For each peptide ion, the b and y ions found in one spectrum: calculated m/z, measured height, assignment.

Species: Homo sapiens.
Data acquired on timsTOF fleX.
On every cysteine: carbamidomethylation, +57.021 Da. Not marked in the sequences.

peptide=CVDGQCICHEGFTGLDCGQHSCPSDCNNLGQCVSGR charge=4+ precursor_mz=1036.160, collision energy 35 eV
418.241,48 = y4
578.271,85 = y5
658.744,77 = b11²⁺
706.330,33 = y6
763.352,52 = y7
876.436,41 = y8
990.479,59 = y9
1038.426,100 = y18²⁺
1204.465,17 = y21²⁺
1289.518,89 = y23²⁺

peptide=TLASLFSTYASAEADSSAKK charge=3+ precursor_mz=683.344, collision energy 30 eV
453.730,46 = y9²⁺
520.309,30 = y5
532.765,34 = y11²⁺
633.361,30 = b6
664.820,35 = y13²⁺
706.373,25 = y7
708.336,34 = y14²⁺
781.870,22 = y15²⁺
821.440,26 = b8
835.416,5 = y8
838.412,38 = y16²⁺
881.928,47 = y17²⁺
906.453,45 = y9
917.447,100 = y18²⁺
951.460,34 = b19²⁺
973.989,29 = y19²⁺
993.485,32 = y10
1064.522,19 = y11
1227.585,31 = y12

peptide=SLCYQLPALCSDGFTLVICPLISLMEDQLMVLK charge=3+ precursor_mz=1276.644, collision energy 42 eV
260.197,21 = y2
359.265,42 = y3
490.306,58 = y4
603.390,44 = y5
652.276,52 = b5
731.448,35 = y6
765.360,67 = b6
815.451,19 = y14²⁺
846.475,12 = y7
895.467,44 = y15²⁺
933.450,18 = b8
952.009,100 = y16²⁺
975.518,22 = y8
1001.543,48 = y17²⁺
1046.534,29 = b9
1058.085,31 = y18²⁺
1106.558,34 = y9
1108.609,15 = y19²⁺
1206.565,24 = b10
1219.642,33 = y10
1293.597,31 = b11
1306.675,59 = y11
1391.698,41 = y24²⁺
1532.286,30 = y27²⁺
1532.843,22 = y13
1629.895,28 = y14

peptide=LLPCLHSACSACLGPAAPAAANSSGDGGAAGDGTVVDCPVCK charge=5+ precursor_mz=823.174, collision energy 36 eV
332.151,61 = y5²⁺
439.199,64 = y7²⁺
503.265,21 = y4
605.789,79 = b11²⁺
653.792,46 = y12²⁺
663.295,50 = y5
685.804,59 = b12²⁺
742.346,51 = b13²⁺
770.857,40 = b14²⁺
778.322,29 = y6
781.851,100 = y16²⁺
877.391,71 = y7
890.421,9 = b17²⁺
892.471,69 = b8
911.391,38 = y19²⁺
938.947,95 = b18²⁺
954.907,22 = y20²⁺
974.466,46 = b19²⁺
976.459,73 = y8
1009.984,79 = b20²⁺
1011.928,37 = y21²⁺
1045.503,46 = b21²⁺
1047.447,43 = y22²⁺
1077.507,8 = y9
1102.524,44 = b22²⁺
1134.528,8 = y10
1167.010,62 = y25²⁺
1210.571,9 = b11
1306.577,36 = y12
1368.120,26 = b29²⁺
1540.707,39 = b14

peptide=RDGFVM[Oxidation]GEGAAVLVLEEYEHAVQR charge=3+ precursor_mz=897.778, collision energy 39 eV
603.782,100 = b12²⁺
610.342,22 = y5
660.324,36 = b13²⁺
739.385,31 = y6
902.448,10 = y7
965.415,9 = b9
1031.490,9 = y8
1206.557,67 = b12
1273.617,27 = y10